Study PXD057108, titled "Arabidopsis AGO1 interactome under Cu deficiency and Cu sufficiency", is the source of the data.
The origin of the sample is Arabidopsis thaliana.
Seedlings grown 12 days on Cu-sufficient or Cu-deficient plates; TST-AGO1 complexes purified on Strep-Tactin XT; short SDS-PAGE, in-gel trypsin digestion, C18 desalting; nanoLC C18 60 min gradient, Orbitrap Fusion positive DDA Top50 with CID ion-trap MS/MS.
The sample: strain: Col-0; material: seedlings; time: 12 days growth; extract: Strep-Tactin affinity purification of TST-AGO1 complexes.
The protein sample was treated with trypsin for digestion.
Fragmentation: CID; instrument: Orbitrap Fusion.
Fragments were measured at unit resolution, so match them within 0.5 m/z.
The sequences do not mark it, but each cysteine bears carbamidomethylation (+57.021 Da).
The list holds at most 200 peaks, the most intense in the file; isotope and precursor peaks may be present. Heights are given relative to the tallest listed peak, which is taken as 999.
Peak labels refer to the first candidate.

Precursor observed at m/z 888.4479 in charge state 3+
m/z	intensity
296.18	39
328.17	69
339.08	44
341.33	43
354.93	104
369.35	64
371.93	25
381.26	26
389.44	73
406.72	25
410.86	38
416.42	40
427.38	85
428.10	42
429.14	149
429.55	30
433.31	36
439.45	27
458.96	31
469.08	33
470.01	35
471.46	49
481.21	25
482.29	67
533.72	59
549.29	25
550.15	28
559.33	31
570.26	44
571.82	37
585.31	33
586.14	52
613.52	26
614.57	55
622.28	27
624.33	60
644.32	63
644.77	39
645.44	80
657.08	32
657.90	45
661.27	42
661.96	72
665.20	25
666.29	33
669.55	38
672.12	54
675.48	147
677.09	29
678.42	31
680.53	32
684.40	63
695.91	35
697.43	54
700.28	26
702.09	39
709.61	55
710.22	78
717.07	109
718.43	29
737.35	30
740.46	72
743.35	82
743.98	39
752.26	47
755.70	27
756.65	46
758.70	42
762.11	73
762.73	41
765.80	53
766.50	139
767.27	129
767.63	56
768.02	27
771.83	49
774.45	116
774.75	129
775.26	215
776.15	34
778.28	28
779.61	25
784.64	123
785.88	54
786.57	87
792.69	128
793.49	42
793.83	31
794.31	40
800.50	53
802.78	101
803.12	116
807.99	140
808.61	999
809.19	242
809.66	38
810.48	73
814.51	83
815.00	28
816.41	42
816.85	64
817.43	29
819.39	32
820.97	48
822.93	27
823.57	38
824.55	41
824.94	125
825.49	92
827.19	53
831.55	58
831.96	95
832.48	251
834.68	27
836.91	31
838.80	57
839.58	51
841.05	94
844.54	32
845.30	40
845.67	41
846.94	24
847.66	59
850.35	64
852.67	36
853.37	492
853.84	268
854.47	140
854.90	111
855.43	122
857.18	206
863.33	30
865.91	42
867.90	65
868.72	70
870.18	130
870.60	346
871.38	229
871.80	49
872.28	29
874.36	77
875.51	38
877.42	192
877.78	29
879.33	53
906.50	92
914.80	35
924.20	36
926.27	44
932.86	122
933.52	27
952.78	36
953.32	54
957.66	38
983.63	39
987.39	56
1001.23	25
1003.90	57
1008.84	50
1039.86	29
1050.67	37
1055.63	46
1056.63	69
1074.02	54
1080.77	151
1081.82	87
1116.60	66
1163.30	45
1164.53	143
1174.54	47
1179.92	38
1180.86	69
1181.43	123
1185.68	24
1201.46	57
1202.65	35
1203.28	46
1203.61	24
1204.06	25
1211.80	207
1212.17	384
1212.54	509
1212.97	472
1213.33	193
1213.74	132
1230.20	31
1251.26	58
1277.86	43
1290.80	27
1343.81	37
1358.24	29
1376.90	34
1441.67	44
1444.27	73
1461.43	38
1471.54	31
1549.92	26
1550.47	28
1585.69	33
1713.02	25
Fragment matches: 433.31 [y3] | 853.37 [y7] | 427.38 [y7++] | 1080.77 [y9] | 1549.92 [y13] | 932.86 [y16++] | 1211.80 [y21++] | 669.55 [b6] | 800.50 [b7] | 743.35 [b13++] | 792.69 [b14++] | 870.60 [b8-NH3] | 1081.82 [y9 iso1]
Rank 1: LQPSKDMSQVNQQVQVPVSHEER, probability 0.99
Mods: none | Formula: C111H183N35O39S | Theoretical neutral mass: 2662.3133 Da | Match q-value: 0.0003 | Precursor neutral mass: 2662.322 Da | Residues whose order the peaks leave open: L1-Q2, P3-D6, S8-V10, N11-Q13, Q15-V16, P17-H20, E21-R23